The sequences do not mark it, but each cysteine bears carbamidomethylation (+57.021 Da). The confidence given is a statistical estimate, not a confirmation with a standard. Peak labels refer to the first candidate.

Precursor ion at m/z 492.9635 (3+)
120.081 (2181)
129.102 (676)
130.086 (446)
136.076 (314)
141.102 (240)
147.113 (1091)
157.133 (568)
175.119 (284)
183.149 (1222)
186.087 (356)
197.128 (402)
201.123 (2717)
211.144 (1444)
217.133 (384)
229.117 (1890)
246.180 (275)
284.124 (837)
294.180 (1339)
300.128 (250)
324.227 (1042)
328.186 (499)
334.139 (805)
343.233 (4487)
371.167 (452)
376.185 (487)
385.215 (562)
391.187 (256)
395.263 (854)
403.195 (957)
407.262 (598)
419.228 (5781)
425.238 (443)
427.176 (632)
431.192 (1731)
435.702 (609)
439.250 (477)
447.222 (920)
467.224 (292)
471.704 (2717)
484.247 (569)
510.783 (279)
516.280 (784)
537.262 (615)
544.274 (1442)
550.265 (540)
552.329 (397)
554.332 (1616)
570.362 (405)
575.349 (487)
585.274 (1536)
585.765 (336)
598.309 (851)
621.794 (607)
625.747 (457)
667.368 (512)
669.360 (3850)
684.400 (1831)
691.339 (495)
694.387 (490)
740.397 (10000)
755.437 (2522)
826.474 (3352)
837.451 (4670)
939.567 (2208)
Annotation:
y1-H2O+	129.102
y1-NH3+	130.086
y1+	147.113
a2+	201.123
b2+	229.117
y2+	246.180
int. ANN	300.128
int. PLL	324.227
b3+	328.186
y3+	343.233
int. AANN	371.167
int. PLLA	395.263
b4+	425.238
y5+	570.362
y11++	575.349
y6-NH3+	667.368
y6+	684.400
y7+	755.437
y8+	826.474
y9+	939.567
Sequence: DLVPLLAANNIPVK
How sure: 99%
Lower-ranked matches: none close
Calculated mass: 1475.8712 Da | Mass error: -1.7 ppm | Intensity explained: 32% | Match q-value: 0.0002 | Observed mass: 1475.869 Da | Residues whose order the peaks leave open: D1-L2, N10-I11
Apparently also in the isolation window: FPADFLFK [z=2] - y2+ 294.180, y3+ 407.262, b4+ 431.192, y4+ 554.332, y5+ 669.360, b6+ 691.339, y6+ 740.397, y7+ 837.451

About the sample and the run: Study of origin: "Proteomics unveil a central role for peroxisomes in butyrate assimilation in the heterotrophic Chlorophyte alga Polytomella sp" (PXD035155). The sample was taken from Polytomella sp. SAG 198.80. Enzyme: trypsin. Instrument used: Q Exactive HF.